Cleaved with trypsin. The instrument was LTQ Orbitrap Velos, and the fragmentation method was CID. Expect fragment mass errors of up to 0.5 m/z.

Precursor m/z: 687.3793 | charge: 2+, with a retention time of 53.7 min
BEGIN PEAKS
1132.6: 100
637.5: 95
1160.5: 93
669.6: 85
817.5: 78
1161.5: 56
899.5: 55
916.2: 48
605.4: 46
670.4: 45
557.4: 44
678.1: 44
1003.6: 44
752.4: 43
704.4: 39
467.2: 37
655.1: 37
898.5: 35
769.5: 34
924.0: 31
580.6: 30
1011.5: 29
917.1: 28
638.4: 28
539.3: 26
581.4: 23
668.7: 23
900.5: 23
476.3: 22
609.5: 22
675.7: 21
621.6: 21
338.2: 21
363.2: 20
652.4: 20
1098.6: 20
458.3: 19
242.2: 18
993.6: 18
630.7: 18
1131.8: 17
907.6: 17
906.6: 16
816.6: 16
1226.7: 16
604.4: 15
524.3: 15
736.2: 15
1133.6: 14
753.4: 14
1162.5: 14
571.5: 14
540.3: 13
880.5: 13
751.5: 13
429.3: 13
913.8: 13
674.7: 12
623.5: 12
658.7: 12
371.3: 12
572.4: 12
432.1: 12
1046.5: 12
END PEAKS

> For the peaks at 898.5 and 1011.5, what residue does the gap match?
Peak-to-peak difference 113.0; matches leucine or isoleucine (L/I), residue mass 113.1.

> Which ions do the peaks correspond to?
363.2	y3 +SKE
476.3	y4 +I
605.4	y5 +E
704.4	y6 +V
817.5	y7 +I
1003.6	y9 +SV
1132.6	y10 +E
242.2	b2 +LQ
371.3	b3 +E
458.3	b4 +S
557.4	b5 +V
769.5	b7 +IV
898.5	b8 +E
1011.5	b9 +I
1098.6	b10 +S
1226.7	b11 +K
539.3	b5-18
652.4	b6-18
751.5	b7-18
752.4	b7-17
880.5	b8-18
993.6	b9-18
678.1	precursor-18(2+)
753.4	b7-17 13C
1133.6	y10 13C

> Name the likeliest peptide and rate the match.
LQESVIVEISKE 0.99

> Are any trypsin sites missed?
1 found, after K11.

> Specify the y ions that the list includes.
y3, y4, y5, y6, y7, y9 and y10.